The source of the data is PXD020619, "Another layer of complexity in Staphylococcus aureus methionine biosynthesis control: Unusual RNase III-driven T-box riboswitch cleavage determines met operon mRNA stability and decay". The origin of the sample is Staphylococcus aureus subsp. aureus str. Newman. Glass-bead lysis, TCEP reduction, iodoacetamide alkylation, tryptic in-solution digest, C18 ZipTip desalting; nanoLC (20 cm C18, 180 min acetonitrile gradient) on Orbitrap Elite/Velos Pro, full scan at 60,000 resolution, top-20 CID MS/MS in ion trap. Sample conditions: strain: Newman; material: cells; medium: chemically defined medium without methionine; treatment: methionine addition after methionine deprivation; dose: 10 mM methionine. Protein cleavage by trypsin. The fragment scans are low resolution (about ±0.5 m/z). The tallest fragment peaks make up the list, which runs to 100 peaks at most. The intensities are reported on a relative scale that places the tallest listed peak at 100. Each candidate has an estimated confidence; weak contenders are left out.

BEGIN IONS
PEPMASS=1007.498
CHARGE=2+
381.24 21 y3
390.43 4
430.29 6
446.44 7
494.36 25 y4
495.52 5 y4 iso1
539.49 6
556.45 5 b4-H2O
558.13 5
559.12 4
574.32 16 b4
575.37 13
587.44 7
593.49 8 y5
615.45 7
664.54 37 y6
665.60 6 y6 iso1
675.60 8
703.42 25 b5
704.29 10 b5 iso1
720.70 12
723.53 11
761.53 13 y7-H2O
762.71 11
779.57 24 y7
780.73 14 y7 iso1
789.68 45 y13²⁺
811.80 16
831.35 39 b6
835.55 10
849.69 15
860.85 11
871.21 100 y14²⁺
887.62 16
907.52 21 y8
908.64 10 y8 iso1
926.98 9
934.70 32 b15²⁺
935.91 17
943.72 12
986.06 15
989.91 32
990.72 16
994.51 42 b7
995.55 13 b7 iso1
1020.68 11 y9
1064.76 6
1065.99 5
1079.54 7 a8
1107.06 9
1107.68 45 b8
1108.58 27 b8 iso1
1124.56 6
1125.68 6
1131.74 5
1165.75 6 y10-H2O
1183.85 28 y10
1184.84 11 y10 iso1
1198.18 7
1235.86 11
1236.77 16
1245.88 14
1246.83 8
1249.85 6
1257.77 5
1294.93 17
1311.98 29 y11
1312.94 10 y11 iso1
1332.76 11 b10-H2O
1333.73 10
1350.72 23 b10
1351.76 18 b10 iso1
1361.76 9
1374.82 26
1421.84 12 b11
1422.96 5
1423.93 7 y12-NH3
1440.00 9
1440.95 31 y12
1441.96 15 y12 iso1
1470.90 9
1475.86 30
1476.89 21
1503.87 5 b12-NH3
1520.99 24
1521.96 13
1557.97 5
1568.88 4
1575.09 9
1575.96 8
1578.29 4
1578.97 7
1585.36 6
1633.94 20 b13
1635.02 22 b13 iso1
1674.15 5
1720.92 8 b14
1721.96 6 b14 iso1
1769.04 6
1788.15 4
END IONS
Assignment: (cam)-SEYHEQYLKDAVLSFK (high)
Molecular formula: C92H136N22O29
Calculated monoisotopic mass: 2012.9844 Da
Backbone bonds with an ion: 14 of 15
Source protein: 5-methyltetrahydropteroyltriglutamate--homocysteine methyltransferase (metE, A6QE38)
Location: 600-615
Organism: Staphylococcus aureus
Precursor neutral mass: 2012.981 Da